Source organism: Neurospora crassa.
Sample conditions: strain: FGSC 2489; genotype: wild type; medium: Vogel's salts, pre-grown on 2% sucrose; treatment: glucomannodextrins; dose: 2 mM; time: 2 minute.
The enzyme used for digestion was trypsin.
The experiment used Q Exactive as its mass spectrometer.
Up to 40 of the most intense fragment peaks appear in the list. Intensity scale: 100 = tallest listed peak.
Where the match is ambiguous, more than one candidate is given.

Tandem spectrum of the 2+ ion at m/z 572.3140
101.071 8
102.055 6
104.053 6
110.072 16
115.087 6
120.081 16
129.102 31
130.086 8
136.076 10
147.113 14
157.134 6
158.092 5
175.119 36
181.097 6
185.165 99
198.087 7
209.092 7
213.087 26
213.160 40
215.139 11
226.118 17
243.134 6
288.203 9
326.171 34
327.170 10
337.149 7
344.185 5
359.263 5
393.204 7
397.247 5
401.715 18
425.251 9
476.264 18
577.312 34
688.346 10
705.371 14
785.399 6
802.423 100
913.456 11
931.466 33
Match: VIEPQTGMLR
Est. probability: 99%
Mods: none; Elemental formula: C49H86N14O15S; Monoisotopic mass: 1142.6118 Da; Bond coverage: 7 of 9; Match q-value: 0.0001; From protein: Complex I intermediate-associated protein 30, mitochondrial (cia30, O42636); Species: Neurospora crassa; Neutral mass: 1142.613 Da
Ion assignments: 101.07: imm(Q) | 102.06: imm(E) | 104.05: imm(M) | 158.09: y1-NH3 | 175.12: y1 | 185.17: a2 | 213.16: b2 | 215.14: internal IE-CO | 226.12: internal PQ | 243.13: internal IE | 288.20: y2 | 344.19: y6-H2O++ | 393.20: y7-NH3++ | 401.72: y7++ | 476.26: y4 | 577.31: y5 | 688.35: y6-NH3 | 705.37: y6 | 785.40: y7-NH3 | 802.42: y7 | 913.46: y8-H2O | 931.47: y8